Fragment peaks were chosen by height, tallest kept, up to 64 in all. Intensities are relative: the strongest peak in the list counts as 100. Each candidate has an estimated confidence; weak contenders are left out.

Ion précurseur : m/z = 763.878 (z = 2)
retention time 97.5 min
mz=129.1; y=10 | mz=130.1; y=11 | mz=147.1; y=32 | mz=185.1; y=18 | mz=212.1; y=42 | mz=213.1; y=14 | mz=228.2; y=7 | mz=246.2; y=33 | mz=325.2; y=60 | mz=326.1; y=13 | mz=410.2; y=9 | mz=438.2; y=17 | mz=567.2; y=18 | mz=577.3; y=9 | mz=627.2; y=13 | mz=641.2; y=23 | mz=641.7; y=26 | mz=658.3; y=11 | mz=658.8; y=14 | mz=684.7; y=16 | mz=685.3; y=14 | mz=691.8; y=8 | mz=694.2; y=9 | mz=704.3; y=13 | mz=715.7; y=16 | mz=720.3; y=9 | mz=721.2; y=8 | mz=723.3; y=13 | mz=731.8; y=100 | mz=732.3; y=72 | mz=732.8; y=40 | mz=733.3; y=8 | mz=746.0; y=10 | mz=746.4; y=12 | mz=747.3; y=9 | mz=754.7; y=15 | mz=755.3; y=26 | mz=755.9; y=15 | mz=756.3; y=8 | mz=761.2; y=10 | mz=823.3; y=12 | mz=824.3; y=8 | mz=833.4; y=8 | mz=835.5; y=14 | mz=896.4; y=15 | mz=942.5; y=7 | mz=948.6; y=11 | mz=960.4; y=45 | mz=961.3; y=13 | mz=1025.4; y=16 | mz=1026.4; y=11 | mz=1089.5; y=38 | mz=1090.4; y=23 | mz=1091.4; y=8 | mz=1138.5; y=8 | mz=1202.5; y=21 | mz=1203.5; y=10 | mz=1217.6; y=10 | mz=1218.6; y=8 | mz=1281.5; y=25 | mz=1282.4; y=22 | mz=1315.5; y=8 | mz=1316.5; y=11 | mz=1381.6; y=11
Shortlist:
1. PNLLEHETM(ox)AEVK (prob. 99%)
Modifications: oxidation on M9
Chemical formula: C65H107N17O23S
Theoretical neutral mass: 1525.7446 Da
Share of listed intensity explained: 45%
Cleavages seen: 8 of 12
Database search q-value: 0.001
Protein: Secreted frizzled-related protein 1 (Sfrp1, Q8C4U3)
Position in protein: 79-91
Organism: Mus musculus
Order taken from the database: P1-N2, T8-E11
Fragment annotation: y1-H2O at 129.1; y1-NH3 at 130.1; y1 at 147.1; b2 at 212.1; y2-H2O at 228.2; y2 at 246.2; b3 at 325.2; a4 at 410.2; b4 at 438.2; b5 at 567.2; y11²⁺ at 658.8; y6 at 694.2; b6 at 704.3; precursor-H2O²⁺ at 754.7; y7 at 823.3; y7 13C at 824.3; b7 at 833.4; y8-H2O at 942.5; y8 at 960.4; y8 13C at 961.3; y9 at 1089.5; y9 13C at 1090.4; y10 at 1202.5; y10 13C at 1203.5; b11 at 1281.5; b11 13C at 1282.4; y11 at 1315.5

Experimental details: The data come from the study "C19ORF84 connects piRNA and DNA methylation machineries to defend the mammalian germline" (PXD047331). The sample originates from Mus musculus. Peptides were generated by digestion with trypsin. Which instrument and fragmentation? Orbitrap Fusion Lumos and HCD. Expect fragment mass errors of up to 0.5 m/z.